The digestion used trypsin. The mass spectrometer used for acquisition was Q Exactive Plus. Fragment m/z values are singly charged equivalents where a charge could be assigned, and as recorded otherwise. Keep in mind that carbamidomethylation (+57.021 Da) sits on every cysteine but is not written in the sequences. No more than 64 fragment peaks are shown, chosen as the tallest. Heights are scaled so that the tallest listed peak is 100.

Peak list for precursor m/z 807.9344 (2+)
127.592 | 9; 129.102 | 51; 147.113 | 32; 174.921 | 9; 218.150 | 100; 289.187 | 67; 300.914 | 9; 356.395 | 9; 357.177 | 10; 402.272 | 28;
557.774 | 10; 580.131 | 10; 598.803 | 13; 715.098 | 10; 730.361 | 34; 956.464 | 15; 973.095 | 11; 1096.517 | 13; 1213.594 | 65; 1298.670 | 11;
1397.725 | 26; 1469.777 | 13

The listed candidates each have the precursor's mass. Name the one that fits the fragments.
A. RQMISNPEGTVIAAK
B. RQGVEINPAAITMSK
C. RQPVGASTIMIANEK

A.

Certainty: very strong, 99%
Fragment annotation:
129.102,y1-H2O
147.113,y1
218.150,y2
289.187,y3
402.272,y4
557.774,b10(2+)
730.361,b6
956.464,b8
1096.517,b10-H2O
1213.594,b11
1397.725,b13